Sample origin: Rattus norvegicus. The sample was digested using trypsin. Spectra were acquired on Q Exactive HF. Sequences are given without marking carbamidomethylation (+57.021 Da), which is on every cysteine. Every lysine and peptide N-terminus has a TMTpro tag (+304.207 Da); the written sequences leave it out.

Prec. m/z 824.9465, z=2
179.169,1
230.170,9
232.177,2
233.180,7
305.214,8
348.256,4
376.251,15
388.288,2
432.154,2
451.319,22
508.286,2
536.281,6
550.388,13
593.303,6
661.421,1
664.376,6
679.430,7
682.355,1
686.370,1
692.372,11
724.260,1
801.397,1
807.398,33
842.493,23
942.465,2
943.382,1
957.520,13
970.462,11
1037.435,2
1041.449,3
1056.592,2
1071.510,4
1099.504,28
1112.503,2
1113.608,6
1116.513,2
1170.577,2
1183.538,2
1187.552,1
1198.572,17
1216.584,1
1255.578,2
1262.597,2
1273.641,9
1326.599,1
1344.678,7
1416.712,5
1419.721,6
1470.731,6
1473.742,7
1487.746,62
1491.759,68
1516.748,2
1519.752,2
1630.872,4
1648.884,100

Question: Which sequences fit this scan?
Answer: ACGVDYEVK
Probability: 0.99
Other possibilities: -

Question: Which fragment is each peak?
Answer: [(451.319, "y1"), (550.388, "y2"), (679.430, "y3"), (842.493, "y4"), (957.520, "y5"), (1056.592, "y6"), (1113.608, "y7"), (1273.641, "y8"), (376.251, "b1"), (536.281, "b2"), (593.303, "b3"), (692.372, "b4"), (807.398, "b5"), (970.462, "b6"), (1099.504, "b7"), (1198.572, "b8"), (661.421, "y3-H2O"), (348.256, "a1"), (508.286, "a2"), (664.376, "a4"), (942.465, "a6"), (1071.510, "a7"), (1170.577, "a8"), (1648.884, "parent"), (432.154, "int(CGVD)"), (305.214, "whole tag")]